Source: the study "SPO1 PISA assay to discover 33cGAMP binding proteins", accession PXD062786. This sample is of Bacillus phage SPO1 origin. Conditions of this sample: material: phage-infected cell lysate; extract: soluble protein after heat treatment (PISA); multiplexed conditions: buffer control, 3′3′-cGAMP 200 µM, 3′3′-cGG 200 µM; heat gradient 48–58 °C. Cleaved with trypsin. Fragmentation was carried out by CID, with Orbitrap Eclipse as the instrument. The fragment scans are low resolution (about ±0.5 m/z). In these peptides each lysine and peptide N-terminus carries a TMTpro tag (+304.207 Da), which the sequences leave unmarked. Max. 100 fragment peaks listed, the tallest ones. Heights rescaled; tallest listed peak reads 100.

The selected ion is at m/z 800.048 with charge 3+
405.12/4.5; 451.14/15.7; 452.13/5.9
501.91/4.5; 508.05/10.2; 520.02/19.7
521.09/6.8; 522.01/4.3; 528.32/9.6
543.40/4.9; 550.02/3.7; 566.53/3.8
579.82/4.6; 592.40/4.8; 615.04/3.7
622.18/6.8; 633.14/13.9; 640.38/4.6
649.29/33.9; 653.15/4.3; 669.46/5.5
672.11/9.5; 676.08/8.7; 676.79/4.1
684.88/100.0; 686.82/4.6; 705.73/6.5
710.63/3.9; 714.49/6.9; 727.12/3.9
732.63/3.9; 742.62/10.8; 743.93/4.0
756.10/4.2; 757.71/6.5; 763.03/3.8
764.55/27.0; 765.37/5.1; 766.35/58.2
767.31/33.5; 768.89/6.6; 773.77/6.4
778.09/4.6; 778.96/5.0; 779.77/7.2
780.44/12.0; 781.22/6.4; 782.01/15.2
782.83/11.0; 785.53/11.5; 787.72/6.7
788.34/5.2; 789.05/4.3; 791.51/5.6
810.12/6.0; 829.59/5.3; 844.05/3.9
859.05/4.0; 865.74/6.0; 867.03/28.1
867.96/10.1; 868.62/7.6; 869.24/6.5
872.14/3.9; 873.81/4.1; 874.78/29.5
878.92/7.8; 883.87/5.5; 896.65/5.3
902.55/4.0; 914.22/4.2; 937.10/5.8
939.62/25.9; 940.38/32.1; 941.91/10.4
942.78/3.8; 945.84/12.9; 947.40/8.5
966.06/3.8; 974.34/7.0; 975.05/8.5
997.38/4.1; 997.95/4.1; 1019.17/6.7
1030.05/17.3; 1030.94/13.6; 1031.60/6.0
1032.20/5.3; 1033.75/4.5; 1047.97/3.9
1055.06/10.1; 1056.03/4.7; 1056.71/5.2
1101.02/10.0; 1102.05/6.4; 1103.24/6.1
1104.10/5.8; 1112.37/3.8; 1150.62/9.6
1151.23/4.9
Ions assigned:
y3+: 405.12
y4+: 520.02
y4+ iso1: 521.09
b6++: 528.32
y5+: 633.14
b8++: 649.29
y11++: 672.11
b9++: 684.88
b10++: 766.35
y6+: 780.44
y7+: 867.03
y7+ iso1: 867.96
b13++: 940.38
Suggested sequence: YTEDEINQAYSFIDTER [90%]
Modifications: only the fixed ones
Chemical formula: C99[13C]7H157N23[15N]2O38
Theoretical neutral mass: 2397.1297 Da
Intensity explained: 34%
Bonds covered: 8 of 16
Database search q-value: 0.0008
Organism: Bacillus phage
Measured neutral mass: 2397.122 Da